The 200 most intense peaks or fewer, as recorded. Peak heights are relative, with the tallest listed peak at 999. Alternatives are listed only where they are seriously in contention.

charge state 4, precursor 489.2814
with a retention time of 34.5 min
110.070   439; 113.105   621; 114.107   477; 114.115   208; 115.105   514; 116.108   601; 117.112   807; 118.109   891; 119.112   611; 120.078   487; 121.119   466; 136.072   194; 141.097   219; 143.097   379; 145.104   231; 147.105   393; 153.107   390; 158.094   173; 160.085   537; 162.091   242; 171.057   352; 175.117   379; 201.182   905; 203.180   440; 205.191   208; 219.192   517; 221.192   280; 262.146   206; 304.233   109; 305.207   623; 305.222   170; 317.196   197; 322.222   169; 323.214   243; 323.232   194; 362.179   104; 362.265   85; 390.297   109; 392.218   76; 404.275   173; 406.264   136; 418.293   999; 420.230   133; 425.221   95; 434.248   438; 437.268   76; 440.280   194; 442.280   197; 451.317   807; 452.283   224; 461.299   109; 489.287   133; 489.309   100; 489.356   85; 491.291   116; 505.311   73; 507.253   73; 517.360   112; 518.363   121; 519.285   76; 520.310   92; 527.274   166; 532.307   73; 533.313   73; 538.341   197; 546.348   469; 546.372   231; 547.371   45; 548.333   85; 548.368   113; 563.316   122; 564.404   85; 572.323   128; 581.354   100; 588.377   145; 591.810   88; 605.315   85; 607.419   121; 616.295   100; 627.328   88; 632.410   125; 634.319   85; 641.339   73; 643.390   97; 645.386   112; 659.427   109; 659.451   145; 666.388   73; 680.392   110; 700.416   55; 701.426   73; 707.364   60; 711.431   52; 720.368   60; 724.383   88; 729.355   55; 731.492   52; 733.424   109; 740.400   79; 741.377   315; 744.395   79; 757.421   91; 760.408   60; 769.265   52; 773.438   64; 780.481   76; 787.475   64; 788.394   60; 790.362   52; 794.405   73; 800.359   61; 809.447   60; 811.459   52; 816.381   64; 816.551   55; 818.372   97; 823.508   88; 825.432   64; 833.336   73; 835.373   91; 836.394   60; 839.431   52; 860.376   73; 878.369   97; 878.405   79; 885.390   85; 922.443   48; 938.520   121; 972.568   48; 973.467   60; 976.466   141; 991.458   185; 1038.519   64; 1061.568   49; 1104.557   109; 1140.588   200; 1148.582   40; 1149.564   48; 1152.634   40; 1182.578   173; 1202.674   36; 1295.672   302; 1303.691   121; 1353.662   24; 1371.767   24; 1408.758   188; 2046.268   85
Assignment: (itraq8)-LQLLEDDK(itraq8)ESR
Confidence: very high
Mods: an iTRAQ 8-plex tag on the N-terminus and an iTRAQ 8-plex tag on K8
Molecular formula: C70[13C]14H144N22[15N]2O28
Error: -1.4 ppm
Share of listed intensity explained: 33%
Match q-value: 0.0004
From protein: Poly [ADP-ribose] polymerase 1 (Parp1, P11103)
Position in protein: 571-581
Protein's organism: Mus musculus
Order taken from the database: K8-E9
Peak annotations:
  418.293 b1
  118.109 reporter ion
  117.112 reporter ion
  113.105 reporter ion
  119.112 reporter ion
  116.108 reporter ion
  115.105 reporter ion
  114.107 reporter ion
  546.348 b2
  121.119 reporter ion
  175.117 y1
  1295.672 y8
  114.115 reporter ion
  262.146 y2
  1408.758 y9
  158.094 y1-NH3
  1182.578 y7
  527.274 y6++
  659.451 b3
  518.363 a2
  938.520 y5
  390.297 a1
  591.810 y7++
  823.508 y4
  760.408 y10-NH3++

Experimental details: Sample from Mus musculus. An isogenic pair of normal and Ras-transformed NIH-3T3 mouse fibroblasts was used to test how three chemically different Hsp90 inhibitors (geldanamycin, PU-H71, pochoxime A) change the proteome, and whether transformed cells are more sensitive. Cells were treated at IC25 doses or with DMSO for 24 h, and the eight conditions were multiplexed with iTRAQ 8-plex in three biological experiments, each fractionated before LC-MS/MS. Conditions of this sample: material: cultured fibroblast cells; time: 24 h treatment; medium: DMEM with 10% fetal bovine serum; mixed in run: normal NIH-3T3 and Ras-transformed NIH-3T3 cells treated with vehicle (DMSO), geldanamycin, PU-H71 or pochoxime A. Enzyme used for proteolysis: trypsin. Acquisition instrument: TripleTOF 5600.